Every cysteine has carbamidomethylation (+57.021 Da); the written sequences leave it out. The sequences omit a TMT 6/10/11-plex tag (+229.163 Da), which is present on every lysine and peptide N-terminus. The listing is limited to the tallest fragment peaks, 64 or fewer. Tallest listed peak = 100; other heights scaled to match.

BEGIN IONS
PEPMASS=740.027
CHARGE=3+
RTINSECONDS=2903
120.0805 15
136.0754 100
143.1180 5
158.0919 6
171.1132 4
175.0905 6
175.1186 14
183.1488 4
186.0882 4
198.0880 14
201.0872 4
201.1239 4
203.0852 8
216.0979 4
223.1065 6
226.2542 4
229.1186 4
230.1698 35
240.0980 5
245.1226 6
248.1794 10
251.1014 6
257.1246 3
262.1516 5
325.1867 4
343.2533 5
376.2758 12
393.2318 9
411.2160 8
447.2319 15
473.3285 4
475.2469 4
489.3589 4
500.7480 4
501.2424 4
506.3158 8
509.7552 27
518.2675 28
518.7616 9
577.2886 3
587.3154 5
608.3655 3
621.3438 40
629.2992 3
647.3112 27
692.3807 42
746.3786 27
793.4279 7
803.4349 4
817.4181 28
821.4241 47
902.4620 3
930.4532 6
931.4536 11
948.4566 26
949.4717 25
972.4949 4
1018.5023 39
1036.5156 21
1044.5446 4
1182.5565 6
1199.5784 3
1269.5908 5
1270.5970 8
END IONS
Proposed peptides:
  YLDAEQSYAMAVEAGQSR: 99%
Mods: only the fixed ones
Explained intensity: 78%
Bond coverage: 16 of 17
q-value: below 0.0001
Taxon: Homo sapiens
Residues the ladder does not order: G15-Q16
Peak assignments: 136.0754: Y immonium, 143.1180: internal AV-CO, 158.0919: y(1)-NH3, 171.1132: internal AV, 175.0905: internal AM-CO, 175.1186: y(1), 186.0882: internal GQ, 198.0880: internal QS-H2O, 201.0872: internal AE, 201.1239: internal LD-CO, 203.0852: internal AM, 216.0979: internal QS, 223.1065: internal SY-CO, 229.1186: internal LD, 230.1698: cleaved tag, 245.1226: y(2)-NH3, 251.1014: internal SY, 257.1246: internal AGQ, 262.1516: y(2), 393.2318: b(1), 447.2319: y(4), 501.2424: y(5)-NH3, 506.3158: b(2), 518.2675: y(5), 621.3438: b(3), 629.2992: y(6)-H2O, 647.3112: y(6), 692.3807: b(4), 746.3786: y(7), 793.4279: a(5), 817.4181: y(8), 821.4241: b(5), 930.4532: y(9)-H2O, 948.4566: y(9), 1018.5023: b(7)-H2O, 1036.5156: b(7), 1182.5565: y(11), 1199.5784: b(8), 1269.5908: y(12), 1270.5970: y(12) 13C

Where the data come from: The material is from Homo sapiens. Experimental condition: strain: SaOS-2; material: osteosarcoma cells; tmt mix: MST4 overexpression and empty vector control, three replicates each. Enzyme used for proteolysis: trypsin. Setup: Orbitrap Fusion, HCD.